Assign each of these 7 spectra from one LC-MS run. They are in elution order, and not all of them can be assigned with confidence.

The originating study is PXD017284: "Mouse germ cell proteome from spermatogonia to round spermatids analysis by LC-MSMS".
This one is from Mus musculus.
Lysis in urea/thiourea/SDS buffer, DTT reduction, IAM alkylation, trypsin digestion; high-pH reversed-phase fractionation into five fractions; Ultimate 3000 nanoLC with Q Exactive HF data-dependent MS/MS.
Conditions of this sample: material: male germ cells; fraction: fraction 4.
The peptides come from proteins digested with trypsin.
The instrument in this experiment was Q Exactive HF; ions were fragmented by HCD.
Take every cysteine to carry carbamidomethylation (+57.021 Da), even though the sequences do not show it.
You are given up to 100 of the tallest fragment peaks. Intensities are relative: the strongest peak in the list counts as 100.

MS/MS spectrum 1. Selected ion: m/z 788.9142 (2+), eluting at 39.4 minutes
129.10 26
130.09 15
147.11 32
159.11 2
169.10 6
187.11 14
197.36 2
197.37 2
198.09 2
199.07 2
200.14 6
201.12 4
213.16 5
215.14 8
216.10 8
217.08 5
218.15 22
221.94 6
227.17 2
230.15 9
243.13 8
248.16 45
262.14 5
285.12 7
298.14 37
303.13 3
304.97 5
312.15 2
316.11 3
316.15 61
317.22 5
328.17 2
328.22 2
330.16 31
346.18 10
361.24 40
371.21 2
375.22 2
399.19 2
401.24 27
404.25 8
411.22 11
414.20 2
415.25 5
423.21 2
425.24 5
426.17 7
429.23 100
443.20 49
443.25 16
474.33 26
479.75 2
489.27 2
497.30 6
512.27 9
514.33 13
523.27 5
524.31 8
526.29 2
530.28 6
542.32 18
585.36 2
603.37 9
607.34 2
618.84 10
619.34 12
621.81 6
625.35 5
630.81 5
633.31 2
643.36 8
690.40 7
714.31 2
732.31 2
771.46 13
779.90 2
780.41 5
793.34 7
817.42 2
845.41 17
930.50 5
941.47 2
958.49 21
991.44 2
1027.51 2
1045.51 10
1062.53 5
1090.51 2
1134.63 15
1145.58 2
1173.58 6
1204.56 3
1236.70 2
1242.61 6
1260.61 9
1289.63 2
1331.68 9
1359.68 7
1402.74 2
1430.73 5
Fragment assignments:
ion	m/z
y(1) +K	147.11
y(2) +A	218.15
y(3) +V	317.22
y(4) +S	404.25
y(6) +SQ	619.34
y(11)	1134.63
b(3) +RGN	328.17
b(4) +N(+0.98)	443.20
b(8)	845.41
b(8) 2+	423.21
b(9) +L	958.49
b(9) 2+	479.75
b(10) +S	1045.51
b(10) 2+	523.27
b(11) +Q	1173.58
b(12) +S	1260.61
b(12) 2+	630.81
b(13) +V	1359.68
b(14) +A	1430.73
y(1)-H2O	129.10
y(1)-NH3	130.09
y(2)-H2O	200.14
y(2)-NH3	201.12
b(4)-NH3	426.17
b(7)-H2O	714.31
b(8)-H2O 2+	414.20
b(9)-NH3	941.47
b(10)-H2O	1027.51
b(12)-H2O	1242.61
b(12)-H2O 2+	621.81
a(8)	817.42
a(9)	930.50
a(11)	1145.58
a(13)	1331.68
prec-H2O 2+	779.90
prec-NH3 2+	780.41
internal SQS-H2O	285.12
internal SQS	303.13
internal SLLS	401.24
internal TSLL	415.25
Suggested sequence: RGNN(+0.98)TTSLLSQSVAK
Confidence in the match: 0.98
Theoretical neutral mass: 1575.8216 Da | Matched intensity: 37% | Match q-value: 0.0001

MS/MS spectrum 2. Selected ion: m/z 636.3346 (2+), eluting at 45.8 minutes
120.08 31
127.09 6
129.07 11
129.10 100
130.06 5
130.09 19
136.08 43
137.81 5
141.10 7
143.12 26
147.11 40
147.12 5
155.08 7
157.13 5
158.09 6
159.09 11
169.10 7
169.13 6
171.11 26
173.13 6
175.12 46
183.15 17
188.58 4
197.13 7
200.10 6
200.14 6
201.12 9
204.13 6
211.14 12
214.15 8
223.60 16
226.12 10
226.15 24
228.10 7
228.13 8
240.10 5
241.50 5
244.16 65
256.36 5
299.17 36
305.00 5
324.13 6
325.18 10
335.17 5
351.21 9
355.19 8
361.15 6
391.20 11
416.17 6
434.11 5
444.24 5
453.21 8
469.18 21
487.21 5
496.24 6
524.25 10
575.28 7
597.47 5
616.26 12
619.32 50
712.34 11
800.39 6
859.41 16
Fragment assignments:
ion	m/z
y(1) +K	147.11
y(2) +P	244.16
y(4) +AE	444.24
y(5) +M	575.28
y(6) +H	712.34
y(7) +F	859.41
b(2) +VA	171.11
b(3) +Q	299.17
y(1)-H2O	129.10
y(1)-NH3	130.09
y(2)-H2O	226.15
y(3)-H2O	355.19
a(2)	143.12
internal HMAE	469.18
internal FHMA	487.21
F immonium	120.08
Suggested sequence: VAQIFHMAEPK as its M+1 isotope
Confidence in the match: 0.99
Theoretical neutral mass: 1269.6540 Da | Matched intensity: 48% | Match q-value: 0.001

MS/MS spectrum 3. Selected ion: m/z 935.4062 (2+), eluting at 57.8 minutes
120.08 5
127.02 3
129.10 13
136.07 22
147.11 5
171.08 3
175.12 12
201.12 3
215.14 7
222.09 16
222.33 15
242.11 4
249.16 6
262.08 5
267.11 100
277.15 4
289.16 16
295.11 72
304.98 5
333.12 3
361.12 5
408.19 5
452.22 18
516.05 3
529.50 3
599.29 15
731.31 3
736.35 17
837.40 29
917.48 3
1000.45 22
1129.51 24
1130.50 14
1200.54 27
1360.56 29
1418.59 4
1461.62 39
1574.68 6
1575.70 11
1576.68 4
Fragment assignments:
ion	m/z
y(1) +R	175.12
y(3) +GG	289.16
y(4) +Y	452.22
y(5) +F	599.29
y(6) +H	736.35
y(7) +T	837.40
y(8) +Y	1000.45
y(9) +E	1129.51
y(10) +A	1200.54
y(11) +C	1360.56
y(12) +T	1461.62
y(12) 2+	731.31
y(13) +I	1574.68
b(2) +MY	295.11
b(3) +I	408.19
a(2)	267.11
internal IT	215.14
internal YI-CO	249.16
internal TC	262.08
internal YI	277.15
internal TCA	333.12
internal CAE	361.12
F immonium	120.08
Y immonium	136.07
Suggested sequence: MYITCAEYTHFYGGR as its M+1 isotope
Confidence in the match: 0.99
Theoretical neutral mass: 1867.8022 Da | Matched intensity: 82% | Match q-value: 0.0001

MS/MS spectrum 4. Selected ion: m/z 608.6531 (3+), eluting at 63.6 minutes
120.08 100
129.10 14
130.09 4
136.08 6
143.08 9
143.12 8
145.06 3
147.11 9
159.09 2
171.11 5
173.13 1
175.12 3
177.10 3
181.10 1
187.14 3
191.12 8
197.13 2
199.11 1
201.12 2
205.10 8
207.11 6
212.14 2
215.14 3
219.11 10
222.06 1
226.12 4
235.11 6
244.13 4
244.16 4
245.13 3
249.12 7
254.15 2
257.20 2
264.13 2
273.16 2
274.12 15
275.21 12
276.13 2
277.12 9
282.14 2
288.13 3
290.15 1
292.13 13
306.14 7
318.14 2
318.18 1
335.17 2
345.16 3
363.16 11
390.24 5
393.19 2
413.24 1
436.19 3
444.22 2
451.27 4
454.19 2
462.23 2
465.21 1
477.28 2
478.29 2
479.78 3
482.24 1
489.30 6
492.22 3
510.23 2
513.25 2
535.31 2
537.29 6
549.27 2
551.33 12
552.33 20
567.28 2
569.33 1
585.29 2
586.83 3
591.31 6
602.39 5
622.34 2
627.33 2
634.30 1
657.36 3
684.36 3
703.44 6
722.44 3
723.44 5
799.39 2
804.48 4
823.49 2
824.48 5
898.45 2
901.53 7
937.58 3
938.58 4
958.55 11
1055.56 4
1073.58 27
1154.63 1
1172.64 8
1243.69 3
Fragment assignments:
ion	m/z
y(1) +K	147.11
y(2) +K	275.21
y(3) +D	390.24
y(4) +V	489.30
y(5) +L	602.39
y(6) +T	703.44
y(7) +T	804.48
y(8) +P	901.53
y(8) 2+	451.27
y(9) +G	958.55
y(9) 2+	479.78
y(10) +N(+0.98)	1073.58
y(10) 2+	537.29
y(11) +V	1172.64
y(11) 2+	586.83
y(12) +A	1243.69
y(12) 2+	622.34
b(2) +AA	143.08
b(3) +F	290.15
y(1)-H2O	129.10
y(1)-NH3	130.09
y(2)-H2O	257.20
y(10)-H2O	1055.56
y(11)-H2O	1154.63
b(7)-H2O	634.30
internal AV-CO	143.12
internal GS	145.06
internal AV	171.11
internal FG-CO	177.10
internal PT-H2O	181.10
internal TL-CO	187.14
internal AF-CO	191.12
internal TL-H2O	197.13
internal PT	199.11
internal FG	205.10
internal SF-CO	207.11
internal TL	215.14
internal AF	219.11
internal SF	235.11
internal DK	244.13
internal FGS-H2O	274.12
internal AFG	276.13
internal SFA-H2O	288.13
internal FGS	292.13
internal SFA	306.14
internal AFGS	363.16
internal PTTL	413.24
internal PTTLVD	627.33
F immonium	120.08
Suggested sequence: AAFGSFAVN(+0.98)GPTTLVDKK
Confidence in the match: 0.99
Theoretical neutral mass: 1822.9465 Da | Matched intensity: 70% | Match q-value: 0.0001

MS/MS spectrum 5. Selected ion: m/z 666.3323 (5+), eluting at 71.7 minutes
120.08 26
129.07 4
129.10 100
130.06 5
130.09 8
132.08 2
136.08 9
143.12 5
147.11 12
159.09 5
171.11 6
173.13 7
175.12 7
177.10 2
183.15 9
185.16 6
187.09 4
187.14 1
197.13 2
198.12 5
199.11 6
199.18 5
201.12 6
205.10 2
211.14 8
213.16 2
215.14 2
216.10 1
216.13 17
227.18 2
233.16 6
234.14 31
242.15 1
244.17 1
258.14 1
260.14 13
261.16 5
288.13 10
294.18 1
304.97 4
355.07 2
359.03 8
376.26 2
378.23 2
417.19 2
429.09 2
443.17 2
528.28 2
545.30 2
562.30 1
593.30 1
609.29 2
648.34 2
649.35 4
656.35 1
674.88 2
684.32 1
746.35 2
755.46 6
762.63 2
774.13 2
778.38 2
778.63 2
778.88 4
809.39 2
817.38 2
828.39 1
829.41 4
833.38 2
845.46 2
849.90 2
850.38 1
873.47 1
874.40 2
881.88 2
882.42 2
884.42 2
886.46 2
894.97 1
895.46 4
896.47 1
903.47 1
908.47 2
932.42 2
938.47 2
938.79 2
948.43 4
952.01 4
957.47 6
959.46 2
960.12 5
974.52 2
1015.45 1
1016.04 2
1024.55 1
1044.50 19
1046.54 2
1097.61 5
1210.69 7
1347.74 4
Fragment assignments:
ion	m/z
y(1) +K	147.11
y(2) +S	234.14
y(5) +M(+15.99)LD	609.29
y(6) +H	746.35
y(7) +S	833.38
y(7) 2+	417.19
y(15) 2+	881.88
b(2) +SK	216.13
y(1)-H2O	129.10
y(1)-NH3	130.09
y(9)-CH4SO	1015.45
b(2)-H2O	198.12
b(2)-NH3	199.11
internal PEDT	443.17
internal PEDTLQ	684.32
F immonium	120.08
Suggested sequence: SKPLLFRPIMELHPEDTLQMDSHM(+15.99)LDSK as its M+3 isotope
Confidence in the match: 0.80
Also possible: SKPLLFRPIMELHPEDTLQM(+15.99)DSHMLDSK as its M+3 isotope, 0.10

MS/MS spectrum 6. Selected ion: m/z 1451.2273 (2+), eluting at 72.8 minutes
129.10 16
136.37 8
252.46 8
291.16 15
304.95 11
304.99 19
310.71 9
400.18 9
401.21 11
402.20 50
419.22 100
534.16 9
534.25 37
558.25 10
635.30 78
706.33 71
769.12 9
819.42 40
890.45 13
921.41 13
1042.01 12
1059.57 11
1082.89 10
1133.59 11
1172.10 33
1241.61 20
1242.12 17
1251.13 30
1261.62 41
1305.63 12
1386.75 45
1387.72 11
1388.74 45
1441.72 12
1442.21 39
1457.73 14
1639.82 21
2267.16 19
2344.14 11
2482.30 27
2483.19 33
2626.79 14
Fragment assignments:
ion	m/z
y(3) +GSK	291.16
y(4) +Q	419.22
y(5) +D	534.25
y(6) +T	635.30
y(7) +A	706.33
y(8) +L	819.42
y(9) +A	890.45
y(16)	1639.82
y(22) 2+	1172.10
y(24) 2+ +SA	1251.13
b(4)	400.18
b(6) +SA	558.25
b(9) +PEH	921.41
b(12) +ALR	1261.62
b(22) 2+	1133.59
b(24) 2+ +TD	1241.61
b(25) 2+ +Q	1305.63
y(1)-H2O	129.10
y(4)-H2O	401.21
y(4)-NH3	402.20
y(24)-H2O 2+	1242.12
prec-H2O 2+	1441.72
prec-NH3 2+	1442.21
Suggested sequence: VANDSAPEHALRPGFLSTFALATDQGSK as its M+1 isotope
Confidence in the match: 0.90
Theoretical neutral mass: 2899.4464 Da | Matched intensity: 68% | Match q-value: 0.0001

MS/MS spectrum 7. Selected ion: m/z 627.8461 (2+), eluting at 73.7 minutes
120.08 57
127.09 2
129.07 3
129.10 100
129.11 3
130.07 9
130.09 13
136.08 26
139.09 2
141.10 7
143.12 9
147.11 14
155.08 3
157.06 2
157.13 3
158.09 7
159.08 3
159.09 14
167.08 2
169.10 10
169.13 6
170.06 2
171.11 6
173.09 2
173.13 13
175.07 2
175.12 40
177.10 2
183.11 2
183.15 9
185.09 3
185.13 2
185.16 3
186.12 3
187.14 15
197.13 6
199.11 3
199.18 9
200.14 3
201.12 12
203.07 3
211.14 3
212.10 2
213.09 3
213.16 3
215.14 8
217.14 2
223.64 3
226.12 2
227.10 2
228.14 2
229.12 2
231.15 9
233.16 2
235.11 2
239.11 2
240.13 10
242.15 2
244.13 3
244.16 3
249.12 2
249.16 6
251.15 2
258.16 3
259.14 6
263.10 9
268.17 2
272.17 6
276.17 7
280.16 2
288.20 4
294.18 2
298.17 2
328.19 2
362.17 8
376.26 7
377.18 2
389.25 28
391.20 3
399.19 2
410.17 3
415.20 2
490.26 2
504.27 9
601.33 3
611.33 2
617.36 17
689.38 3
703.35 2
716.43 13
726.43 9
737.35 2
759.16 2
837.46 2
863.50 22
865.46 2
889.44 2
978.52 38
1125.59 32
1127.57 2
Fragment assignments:
ion	m/z
y(1) +R	175.12
y(3) +LT	389.25
y(4) +D	504.27
y(5) +I	617.36
y(6) +V	716.43
y(7) +F	863.50
y(9) +FD	1125.59
b(2) +KF	276.17
b(3) +D	391.20
b(8)	978.52
y(1)-NH3	158.09
b(2)-H2O	258.16
b(2)-NH3	259.14
internal DFV	362.17
F immonium	120.08
R immonium	129.11
Suggested sequence: KFDFVIDLTR as its M+1 isotope
Confidence in the match: 0.99
Theoretical neutral mass: 1252.6816 Da | Matched intensity: 38% | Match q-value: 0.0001